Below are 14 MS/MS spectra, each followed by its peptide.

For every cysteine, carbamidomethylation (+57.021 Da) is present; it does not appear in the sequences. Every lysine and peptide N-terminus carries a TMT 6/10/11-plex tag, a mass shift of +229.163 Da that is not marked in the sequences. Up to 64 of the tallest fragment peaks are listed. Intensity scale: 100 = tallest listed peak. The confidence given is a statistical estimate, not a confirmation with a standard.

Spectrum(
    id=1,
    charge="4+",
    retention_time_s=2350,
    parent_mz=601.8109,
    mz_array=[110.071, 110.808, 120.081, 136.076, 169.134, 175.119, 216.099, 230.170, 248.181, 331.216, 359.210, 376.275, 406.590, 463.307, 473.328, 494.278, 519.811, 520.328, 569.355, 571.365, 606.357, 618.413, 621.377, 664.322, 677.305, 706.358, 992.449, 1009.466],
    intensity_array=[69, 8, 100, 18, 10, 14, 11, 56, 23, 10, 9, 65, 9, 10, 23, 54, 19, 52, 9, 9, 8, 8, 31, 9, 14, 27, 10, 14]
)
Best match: TYPDTDSFNTVAEITGSK - 90%
Mods: only the fixed ones | Elemental formula: C100[13C]8H168N22[15N]2O37 | Precursor error: -2.8 ppm | From protein: Carboxypeptidase Q (CPQ, Q9Y646) | Protein's organism: Homo sapiens
Interpreted peaks: 120.081: Imm-F | 136.076: Imm-Y | 216.099: int NT | 230.170: tag ion | 331.216: b1 | 376.275: y1 | 463.307: y2 | 494.278: b2 | 520.328: y3 | 621.377: y4 | 706.358: b4 | 1009.466: b7

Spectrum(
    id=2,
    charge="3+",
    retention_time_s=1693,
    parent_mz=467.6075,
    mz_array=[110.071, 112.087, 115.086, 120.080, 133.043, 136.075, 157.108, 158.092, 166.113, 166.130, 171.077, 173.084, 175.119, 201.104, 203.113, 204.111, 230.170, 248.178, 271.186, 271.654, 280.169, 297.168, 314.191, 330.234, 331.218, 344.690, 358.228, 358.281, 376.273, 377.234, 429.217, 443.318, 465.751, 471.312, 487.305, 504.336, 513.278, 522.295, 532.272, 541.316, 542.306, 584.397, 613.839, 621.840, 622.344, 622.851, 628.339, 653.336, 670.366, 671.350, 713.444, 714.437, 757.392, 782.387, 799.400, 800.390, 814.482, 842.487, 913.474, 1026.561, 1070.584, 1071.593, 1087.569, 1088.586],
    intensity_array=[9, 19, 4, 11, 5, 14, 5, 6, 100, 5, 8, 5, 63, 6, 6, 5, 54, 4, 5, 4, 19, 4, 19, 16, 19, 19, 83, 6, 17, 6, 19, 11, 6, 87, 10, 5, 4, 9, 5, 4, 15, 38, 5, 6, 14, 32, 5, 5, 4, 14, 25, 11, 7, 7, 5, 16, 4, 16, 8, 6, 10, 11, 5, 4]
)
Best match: QLLEELDRR - 99%
Mods: only the fixed ones | Elemental formula: C57[13C]4H106N17[15N]O19 | Precursor error: +1.5 ppm | From protein: Glutamate receptor 4 (GRIA4, P48058) | Protein's organism: Homo sapiens
Interpreted peaks: 112.087: Imm-R-NH3 | 157.108: y1-H2O | 158.092: y1-NH3 | 166.113: y2++ | 175.119: y1 | 230.170: tag ion | 271.654: y4-NH3++ | 280.169: y4++ | 314.191: y2-NH3 | 330.234: a1 | 331.218: y2 | 344.690: y5++ | 358.228: b1 | 429.217: y3-NH3 | 443.318: a2 | 465.751: y7++ | 471.312: b2 | 522.295: y8++ | 541.316: y4-H2O | 542.306: y4-NH3 | 584.397: b3 | 670.366: y5-H2O | 671.350: y5-NH3 | 713.444: b4 | 799.400: y6-H2O | 800.390: y6-NH3 | 814.482: a5 | 842.487: b5 | 913.474: y7-NH3 | 1026.561: y8-NH3 | 1070.584: b7 | 1071.593: b7 13C

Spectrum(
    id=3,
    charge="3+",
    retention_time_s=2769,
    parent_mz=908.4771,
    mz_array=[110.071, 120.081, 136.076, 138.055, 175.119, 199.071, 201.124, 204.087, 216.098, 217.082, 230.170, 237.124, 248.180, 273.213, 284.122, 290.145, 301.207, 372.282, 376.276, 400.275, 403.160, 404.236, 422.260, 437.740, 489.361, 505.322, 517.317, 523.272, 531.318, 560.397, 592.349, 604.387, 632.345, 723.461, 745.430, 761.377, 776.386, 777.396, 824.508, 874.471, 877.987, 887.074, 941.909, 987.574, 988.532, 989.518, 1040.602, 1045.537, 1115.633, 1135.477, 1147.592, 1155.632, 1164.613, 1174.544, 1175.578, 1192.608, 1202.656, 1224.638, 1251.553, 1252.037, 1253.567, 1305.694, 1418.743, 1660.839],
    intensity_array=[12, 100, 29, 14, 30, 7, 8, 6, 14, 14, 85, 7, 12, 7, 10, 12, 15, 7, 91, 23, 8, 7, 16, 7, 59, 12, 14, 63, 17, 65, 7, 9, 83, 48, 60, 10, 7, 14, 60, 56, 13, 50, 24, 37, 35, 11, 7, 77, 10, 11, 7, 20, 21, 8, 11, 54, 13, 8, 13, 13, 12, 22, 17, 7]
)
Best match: SSIDIENGFISESQYTYALK - 99%
Mods: only the fixed ones | Elemental formula: C117[13C]8H193N25[15N]2O40 | Precursor error: -0.5 ppm | From protein: Complement factor H (CFH, P08603) | Protein's organism: Homo sapiens
Interpreted peaks: 120.081: Imm-F | 136.076: Imm-Y | 199.071: int SE-H2O | 201.124: int SI | 216.098: int SQ | 217.082: int SE | 230.170: tag ion | 376.276: y1 | 404.236: b2 | 489.361: y2 | 517.317: b3 | 560.397: y3 | 632.345: b4 | 723.461: y4 | 745.430: b5 | 824.508: y5 | 874.471: b6 | 987.574: y6 | 1045.537: b8 | 1115.633: y7 | 1164.613: a9 | 1175.578: b9-NH3 | 1192.608: b9 | 1202.656: y8 | 1305.694: b10 | 1418.743: y10

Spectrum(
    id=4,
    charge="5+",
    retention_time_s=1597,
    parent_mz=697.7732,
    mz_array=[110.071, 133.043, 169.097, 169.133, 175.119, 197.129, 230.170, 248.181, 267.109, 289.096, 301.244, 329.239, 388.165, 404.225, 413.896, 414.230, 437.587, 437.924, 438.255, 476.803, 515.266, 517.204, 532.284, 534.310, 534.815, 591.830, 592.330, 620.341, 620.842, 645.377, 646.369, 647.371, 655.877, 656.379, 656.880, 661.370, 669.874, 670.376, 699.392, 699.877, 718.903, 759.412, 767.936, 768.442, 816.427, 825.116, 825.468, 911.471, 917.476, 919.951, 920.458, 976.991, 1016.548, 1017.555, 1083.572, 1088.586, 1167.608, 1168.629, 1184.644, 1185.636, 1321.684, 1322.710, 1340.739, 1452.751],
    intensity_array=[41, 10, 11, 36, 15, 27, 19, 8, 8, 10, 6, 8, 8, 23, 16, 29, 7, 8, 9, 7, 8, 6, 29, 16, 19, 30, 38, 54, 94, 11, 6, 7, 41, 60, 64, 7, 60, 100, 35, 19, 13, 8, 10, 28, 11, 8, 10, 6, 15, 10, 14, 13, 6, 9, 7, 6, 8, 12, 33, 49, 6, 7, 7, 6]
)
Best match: VHKEDDGVPVICQVEHPAVTGNLQTQR - 99%
Mods: only the fixed ones | Elemental formula: C144[13C]8H248N42[15N]2O47S | Precursor error: -0.1 ppm | From protein: Cell adhesion molecule 1 (CADM1, Q9BY67) | Protein's organism: Homo sapiens
Interpreted peaks: 110.071: Imm-H | 133.043: Imm-C(cam) | 175.119: y1 | 230.170: tag ion | 301.244: a1 | 329.239: b1 | 388.165: int CQV | 404.225: y3 | 413.896: b7+++ | 476.803: b4++ | 517.204: int CQVE | 532.284: y4 | 591.830: b6++ | 592.330: b6++ 13C | 620.341: b7++ | 669.874: b8++ | 759.412: y6 | 767.936: b10++ | 816.427: y7 | 917.476: y8 | 1016.548: y9 | 1167.608: y11-NH3 | 1184.644: y11

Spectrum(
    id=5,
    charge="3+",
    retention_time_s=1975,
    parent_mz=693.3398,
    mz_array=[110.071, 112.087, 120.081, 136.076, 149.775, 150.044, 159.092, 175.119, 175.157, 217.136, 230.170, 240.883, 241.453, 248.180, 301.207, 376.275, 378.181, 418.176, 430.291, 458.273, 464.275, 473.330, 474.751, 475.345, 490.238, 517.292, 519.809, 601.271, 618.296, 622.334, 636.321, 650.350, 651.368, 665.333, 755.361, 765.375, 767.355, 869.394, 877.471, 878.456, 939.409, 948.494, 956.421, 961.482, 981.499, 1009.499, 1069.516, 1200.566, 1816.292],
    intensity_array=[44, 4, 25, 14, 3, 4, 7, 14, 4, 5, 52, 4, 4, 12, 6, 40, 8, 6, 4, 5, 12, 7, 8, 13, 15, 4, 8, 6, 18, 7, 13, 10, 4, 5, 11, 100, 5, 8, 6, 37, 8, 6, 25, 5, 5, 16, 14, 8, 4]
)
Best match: AYWDIMISNHQNSNR - 99%
Mods: only the fixed ones | Elemental formula: C87[13C]4H137N26[15N]O27S | Precursor error: -1.3 ppm | From protein: Serum amyloid A-4 protein (SAA4, P35542) | Protein's organism: Homo sapiens
Interpreted peaks: 110.071: Imm-H | 112.087: Imm-R-NH3 | 136.076: Imm-Y | 159.092: Imm-W | 175.119: y1 | 230.170: tag ion | 301.207: b1 | 378.181: y6++ | 464.275: b2 | 490.238: y4 | 601.271: y5-NH3 | 618.296: y5 | 650.350: b3 | 755.361: y6 | 765.375: b4 | 869.394: y7 | 878.456: b5 | 939.409: y8-NH3 | 956.421: y8 | 1009.499: b6 | 1069.516: y9 | 1200.566: y10

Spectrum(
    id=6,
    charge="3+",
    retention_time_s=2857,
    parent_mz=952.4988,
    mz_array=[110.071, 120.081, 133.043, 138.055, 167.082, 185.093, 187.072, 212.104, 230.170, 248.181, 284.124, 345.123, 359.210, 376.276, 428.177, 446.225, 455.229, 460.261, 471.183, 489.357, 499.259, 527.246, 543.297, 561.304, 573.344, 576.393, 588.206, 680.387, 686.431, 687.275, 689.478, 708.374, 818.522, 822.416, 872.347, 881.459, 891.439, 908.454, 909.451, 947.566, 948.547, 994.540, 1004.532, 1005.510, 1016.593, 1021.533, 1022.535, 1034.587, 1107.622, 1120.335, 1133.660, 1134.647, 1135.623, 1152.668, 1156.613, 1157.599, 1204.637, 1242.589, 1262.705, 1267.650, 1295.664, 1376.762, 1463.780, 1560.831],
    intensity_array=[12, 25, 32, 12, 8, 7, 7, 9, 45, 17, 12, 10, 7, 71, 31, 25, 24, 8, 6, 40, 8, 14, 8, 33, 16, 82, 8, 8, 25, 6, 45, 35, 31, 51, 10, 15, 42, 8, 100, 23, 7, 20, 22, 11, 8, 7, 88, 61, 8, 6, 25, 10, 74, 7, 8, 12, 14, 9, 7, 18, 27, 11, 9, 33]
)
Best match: ETTFNSLLCPSGGEVSEELSLK - 99%
Mods: only the fixed ones | Elemental formula: C118[13C]8H205N27[15N]2O43S | Precursor error: +2.4 ppm | From protein: Alpha-2-macroglobulin (A2M, P01023) | Protein's organism: Homo sapiens
Interpreted peaks: 120.081: Imm-F | 133.043: Imm-C(cam) | 167.082: int PS-H2O | 185.093: int PS | 187.072: int GE | 230.170: tag ion | 345.123: int CPS | 359.210: b1 | 376.276: y1 | 428.177: int PSGGE | 460.261: b2 | 489.357: y2 | 527.246: int PSGGEV | 543.297: b3-H2O | 561.304: b3 | 576.393: y3 | 680.387: a4 | 689.478: y4 | 708.374: b4 | 818.522: y5 | 822.416: b5 | 881.459: a6 | 891.439: b6-H2O | 909.451: b6 | 947.566: y6 | 994.540: a7 | 1004.532: b7-H2O | 1005.510: b7-NH3 | 1016.593: y7-H2O | 1022.535: b7 | 1034.587: y7 | 1107.622: a8 | 1133.660: y8 | 1135.623: b8 | 1262.705: y9 | 1267.650: a9 | 1295.664: b9 | 1376.762: y11 | 1463.780: y12 | 1560.831: y13

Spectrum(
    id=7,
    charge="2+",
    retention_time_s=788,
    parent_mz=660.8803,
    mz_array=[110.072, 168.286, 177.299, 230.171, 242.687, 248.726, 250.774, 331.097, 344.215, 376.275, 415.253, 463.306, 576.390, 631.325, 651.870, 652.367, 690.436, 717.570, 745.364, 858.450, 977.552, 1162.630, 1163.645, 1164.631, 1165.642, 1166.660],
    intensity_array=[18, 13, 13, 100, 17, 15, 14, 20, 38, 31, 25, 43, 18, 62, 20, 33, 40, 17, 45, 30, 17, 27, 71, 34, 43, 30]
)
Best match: NATDNISK - 99%
Mods: only the fixed ones | Elemental formula: C50[13C]8H99N13[15N]2O19 | Precursor error: +0.7 ppm | From protein: Secretogranin-3 (SCG3, Q8WXD2) | Protein's organism: Homo sapiens
Interpreted peaks: 230.171: tag ion | 344.215: b1 | 376.275: y1 | 415.253: b2 | 463.306: y2 | 576.390: y3 | 631.325: b4 | 651.870: p-H2O++ | 652.367: p-NH3++ | 690.436: y4 | 745.364: b5 | 858.450: b6 | 977.552: y7

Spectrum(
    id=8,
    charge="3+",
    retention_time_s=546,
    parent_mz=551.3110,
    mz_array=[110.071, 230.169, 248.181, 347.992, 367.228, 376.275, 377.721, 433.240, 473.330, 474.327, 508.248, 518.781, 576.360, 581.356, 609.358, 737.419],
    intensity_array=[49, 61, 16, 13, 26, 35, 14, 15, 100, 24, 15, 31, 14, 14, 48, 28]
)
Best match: HLEQQEGQPK - 99%
Mods: only the fixed ones | Elemental formula: C66[13C]8H120N18[15N]2O22 | Precursor error: +1.0 ppm | From protein: Involucrin (IVL, P07476) | Protein's organism: Homo sapiens
Interpreted peaks: 110.071: Imm-H | 230.169: tag ion | 367.228: b1 | 376.275: y1 | 433.240: b5++ | 473.330: y2 | 581.356: a3 | 609.358: b3 | 737.419: b4

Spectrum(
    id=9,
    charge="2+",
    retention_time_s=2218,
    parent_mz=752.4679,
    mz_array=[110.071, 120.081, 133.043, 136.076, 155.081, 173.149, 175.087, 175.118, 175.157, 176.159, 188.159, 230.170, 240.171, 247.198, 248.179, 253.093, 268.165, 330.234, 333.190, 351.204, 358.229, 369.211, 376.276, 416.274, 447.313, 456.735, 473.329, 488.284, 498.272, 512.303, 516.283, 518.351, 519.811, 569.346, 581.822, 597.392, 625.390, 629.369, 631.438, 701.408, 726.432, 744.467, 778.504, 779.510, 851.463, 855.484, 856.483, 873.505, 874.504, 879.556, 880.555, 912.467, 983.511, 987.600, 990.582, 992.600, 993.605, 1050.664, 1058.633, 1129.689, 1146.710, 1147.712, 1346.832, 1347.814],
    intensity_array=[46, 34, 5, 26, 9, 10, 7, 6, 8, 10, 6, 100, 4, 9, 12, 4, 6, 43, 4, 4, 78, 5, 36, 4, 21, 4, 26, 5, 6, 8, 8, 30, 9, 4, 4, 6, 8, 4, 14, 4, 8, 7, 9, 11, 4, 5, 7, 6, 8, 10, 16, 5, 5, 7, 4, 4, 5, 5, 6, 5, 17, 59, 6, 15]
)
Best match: QPGITFIAAK - 99%
Mods: only the fixed ones | Elemental formula: C65[13C]8H120N14[15N]2O17 | Precursor error: -0.9 ppm | From protein: Cathepsin D (CTSD, P07339) | Protein's organism: Homo sapiens
Interpreted peaks: 120.081: Imm-F | 230.170: tag ion | 268.165: int PGI | 330.234: a1 | 358.229: b1 | 369.211: int PGIT | 376.276: y1 | 447.313: y2 | 512.303: b3 | 516.283: int PGITF | 518.351: y3 | 597.392: a4 | 625.390: b4 | 629.369: int PGITFI | 631.438: y4 | 726.432: b5 | 778.504: y5 | 855.484: b6-H2O | 856.483: b6-NH3 | 873.505: b6 | 879.556: y6 | 1129.689: y9-NH3 | 1146.710: y9

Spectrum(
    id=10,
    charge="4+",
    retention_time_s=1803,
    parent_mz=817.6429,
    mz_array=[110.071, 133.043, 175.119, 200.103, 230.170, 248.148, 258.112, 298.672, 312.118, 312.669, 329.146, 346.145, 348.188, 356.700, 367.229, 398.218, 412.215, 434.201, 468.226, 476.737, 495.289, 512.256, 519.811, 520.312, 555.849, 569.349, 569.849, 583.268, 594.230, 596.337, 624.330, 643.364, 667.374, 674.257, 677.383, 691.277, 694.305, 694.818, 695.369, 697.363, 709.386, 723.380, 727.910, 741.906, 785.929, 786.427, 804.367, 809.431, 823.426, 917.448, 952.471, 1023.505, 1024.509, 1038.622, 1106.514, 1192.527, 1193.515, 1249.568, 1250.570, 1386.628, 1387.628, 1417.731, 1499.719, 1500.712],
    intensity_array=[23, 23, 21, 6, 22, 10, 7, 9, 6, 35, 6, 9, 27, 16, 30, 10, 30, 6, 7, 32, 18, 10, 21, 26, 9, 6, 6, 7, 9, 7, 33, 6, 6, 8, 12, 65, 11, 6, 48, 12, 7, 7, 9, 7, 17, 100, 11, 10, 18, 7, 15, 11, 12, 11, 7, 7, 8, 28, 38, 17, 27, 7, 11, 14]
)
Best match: HQEAQEACSSQGLILHGSGMLLPCGSDR - 99%
Mods: only the fixed ones | Elemental formula: C131[13C]4H220N41[15N]O46S3 | Precursor error: -0.3 ppm | From protein: Amyloid beta precursor like protein 1 (APLP1, P51693) | Protein's organism: Homo sapiens
Interpreted peaks: 110.071: Imm-H | 133.043: Imm-C(cam) | 175.119: y1 | 200.103: int AQ | 230.170: tag ion | 248.148: b2++ | 312.669: b3++ | 329.146: int QEA | 346.145: y6++ | 348.188: b4++ | 367.229: b1 | 412.215: b5++ | 434.201: y4 | 468.226: b6-NH3++ | 476.737: b6++ | 495.289: b2 | 512.256: b7++ | 583.268: b8-H2O++ | 594.230: y5 | 596.337: a3 | 624.330: b3 | 667.374: a4 | 674.257: y6-NH3 | 691.277: y6 | 695.369: b4 | 804.367: y7 | 823.426: b5 | 917.448: y8 | 952.471: b6 | 1023.505: b7 | 1024.509: b7 13C | 1249.568: y12 | 1250.570: y12 13C | 1386.628: y13 | 1387.628: y13 13C | 1499.719: y14 | 1500.712: y14 13C

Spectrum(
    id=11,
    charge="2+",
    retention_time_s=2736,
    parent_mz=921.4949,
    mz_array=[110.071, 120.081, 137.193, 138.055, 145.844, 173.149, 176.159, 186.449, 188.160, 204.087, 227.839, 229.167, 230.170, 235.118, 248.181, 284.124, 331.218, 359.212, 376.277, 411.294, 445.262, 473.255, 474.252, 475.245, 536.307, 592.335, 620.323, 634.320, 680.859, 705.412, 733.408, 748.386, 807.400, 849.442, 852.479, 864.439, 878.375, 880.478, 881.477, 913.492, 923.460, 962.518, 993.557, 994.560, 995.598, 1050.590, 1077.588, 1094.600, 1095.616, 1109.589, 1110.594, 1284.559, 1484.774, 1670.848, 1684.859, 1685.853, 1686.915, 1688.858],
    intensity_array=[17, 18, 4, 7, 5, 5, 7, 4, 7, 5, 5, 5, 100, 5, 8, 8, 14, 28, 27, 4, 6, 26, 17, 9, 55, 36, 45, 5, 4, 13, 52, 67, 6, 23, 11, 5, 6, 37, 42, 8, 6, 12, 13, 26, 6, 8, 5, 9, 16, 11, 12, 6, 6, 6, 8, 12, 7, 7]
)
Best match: ENFLFLTPDCK - 99%
Mods: only the fixed ones | Elemental formula: C79[13C]8H134N16[15N]2O23S | Precursor error: -2.5 ppm | From protein: Kininogen-1 (KNG1, P01042) | Protein's organism: Homo sapiens
Interpreted peaks: 120.081: Imm-F | 230.170: tag ion | 331.218: a1 | 359.212: b1 | 376.277: y1 | 445.262: a2 | 473.255: b2 | 536.307: y2 | 592.335: a3 | 620.323: b3 | 705.412: a4 | 733.408: b4 | 748.386: y4 | 849.442: y5 | 852.479: a5 | 880.478: b5 | 962.518: y6 | 993.557: b6 | 1077.588: b7-NH3 | 1094.600: b7 | 1109.589: y7 | 1110.594: y7 13C

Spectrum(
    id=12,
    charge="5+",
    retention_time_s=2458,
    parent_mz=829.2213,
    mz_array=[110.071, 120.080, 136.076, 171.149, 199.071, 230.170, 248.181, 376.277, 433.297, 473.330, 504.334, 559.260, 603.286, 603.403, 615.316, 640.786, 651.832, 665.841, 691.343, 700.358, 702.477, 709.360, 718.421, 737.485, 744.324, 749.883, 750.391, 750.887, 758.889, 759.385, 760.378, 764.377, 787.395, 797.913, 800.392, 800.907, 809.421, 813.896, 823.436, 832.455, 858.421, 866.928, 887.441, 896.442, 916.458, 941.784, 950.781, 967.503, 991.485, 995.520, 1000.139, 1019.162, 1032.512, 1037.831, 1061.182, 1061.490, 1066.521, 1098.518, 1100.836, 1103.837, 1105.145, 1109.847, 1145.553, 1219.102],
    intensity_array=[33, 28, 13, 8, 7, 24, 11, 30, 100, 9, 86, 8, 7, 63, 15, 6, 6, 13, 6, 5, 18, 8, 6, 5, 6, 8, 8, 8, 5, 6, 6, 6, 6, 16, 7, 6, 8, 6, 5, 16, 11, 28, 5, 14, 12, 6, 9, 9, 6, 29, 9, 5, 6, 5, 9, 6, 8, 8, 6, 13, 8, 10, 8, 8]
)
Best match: NVQFNYPHTSVTDVTQNNFHNYFGGSEIVVAGK - 99%
Mods: only the fixed ones | Elemental formula: C181[13C]8H279N47[15N]2O56 | Precursor error: +0.0 ppm | From protein: Inter-alpha-trypsin inhibitor heavy chain H2 (ITIH2, P19823) | Protein's organism: Homo sapiens
Interpreted peaks: 110.071: Imm-H | 120.080: Imm-F | 136.076: Imm-Y | 230.170: tag ion | 376.277: y1 | 433.297: y2 | 504.334: y3 | 603.403: y4 | 615.316: b8++ | 665.841: b9++ | 700.358: b10-H2O++ | 702.477: y5 | 709.360: b10++ | 718.421: b4 | 749.883: b11-H2O++ | 750.391: b11-NH3++ | 750.887: b11-NH3++ 13C | 758.889: b11++ | 759.385: b11++ 13C | 800.907: b12-NH3++ | 809.421: b12++ | 832.455: b5 | 858.421: b20+++ | 866.928: b13++ | 896.442: b21+++ | 916.458: b14++ | 950.781: b22+++ | 995.520: b6 | 1037.831: b25+++ | 1109.847: b27+++

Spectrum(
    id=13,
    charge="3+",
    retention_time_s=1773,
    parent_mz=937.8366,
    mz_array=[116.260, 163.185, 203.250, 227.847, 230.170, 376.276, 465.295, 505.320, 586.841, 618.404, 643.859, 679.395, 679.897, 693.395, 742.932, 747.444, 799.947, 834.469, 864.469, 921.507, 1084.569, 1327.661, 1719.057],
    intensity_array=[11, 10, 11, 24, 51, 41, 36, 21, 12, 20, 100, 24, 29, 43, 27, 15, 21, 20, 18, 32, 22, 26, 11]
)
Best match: QVKDNENVVNEYSSELEK - 99%
Mods: only the fixed ones | Elemental formula: C113[13C]12H202N27[15N]3O42 | Precursor error: -1.0 ppm | From protein: Fibrinogen beta chain (FGB, P02675) | Protein's organism: Homo sapiens
Interpreted peaks: 230.170: tag ion | 376.276: y1 | 465.295: b4++ | 505.320: y2 | 586.841: b6++ | 618.404: y3 | 643.859: b7++ | 693.395: b8++ | 742.932: b9++ | 747.444: y4 | 799.947: b10++ | 834.469: y5 | 864.469: b11++ | 921.507: y6 | 1084.569: y7 | 1327.661: y9

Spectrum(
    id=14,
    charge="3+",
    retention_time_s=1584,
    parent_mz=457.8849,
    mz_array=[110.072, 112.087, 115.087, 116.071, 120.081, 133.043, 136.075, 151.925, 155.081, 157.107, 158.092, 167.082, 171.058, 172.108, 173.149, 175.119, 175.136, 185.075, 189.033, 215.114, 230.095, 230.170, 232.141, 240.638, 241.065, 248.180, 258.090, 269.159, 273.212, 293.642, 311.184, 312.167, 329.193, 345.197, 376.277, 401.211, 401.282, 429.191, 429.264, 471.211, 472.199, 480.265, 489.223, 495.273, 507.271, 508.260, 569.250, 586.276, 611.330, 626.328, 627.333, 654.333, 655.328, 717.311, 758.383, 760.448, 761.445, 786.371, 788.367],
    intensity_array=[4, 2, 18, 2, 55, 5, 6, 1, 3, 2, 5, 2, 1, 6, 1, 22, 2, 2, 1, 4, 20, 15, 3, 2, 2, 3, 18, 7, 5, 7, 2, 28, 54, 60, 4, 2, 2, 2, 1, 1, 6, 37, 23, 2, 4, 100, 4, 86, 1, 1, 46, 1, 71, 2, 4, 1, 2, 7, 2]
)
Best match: DYFMPCPGR - 99%
Mods: only the fixed ones | Elemental formula: C58[13C]4H91N14[15N]O16S2 | Precursor error: +1.1 ppm | From protein: Hemopexin (HPX, P02790) | Protein's organism: Homo sapiens
Interpreted peaks: 112.087: Imm-R-NH3 | 120.081: Imm-F | 133.043: Imm-C(cam) | 136.075: Imm-Y | 155.081: int PG | 157.107: y1-H2O | 158.092: y1-NH3 | 175.119: y1 | 215.114: y2-NH3 | 230.095: int PC-CO | 230.170: tag ion | 232.141: y2 | 258.090: int PC | 293.642: y5++ | 311.184: y3-H2O | 312.167: y3-NH3 | 329.193: y3 | 345.197: b1 | 471.211: y4-H2O | 472.199: y4-NH3 | 480.265: a2 | 489.223: y4 | 508.260: b2 | 569.250: y5-NH3 | 586.276: y5 | 627.333: a3 | 655.328: b3 | 717.311: y6 | 786.371: b4

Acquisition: Species: Homo sapiens. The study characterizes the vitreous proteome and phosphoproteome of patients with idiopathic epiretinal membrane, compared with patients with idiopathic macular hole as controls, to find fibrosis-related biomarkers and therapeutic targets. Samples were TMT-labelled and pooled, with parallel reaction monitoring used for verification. Experimental condition: material: vitreous humor. Peptides were generated by digestion with trypsin. Spectra from Orbitrap Exploris 480, fragmentation method HCD.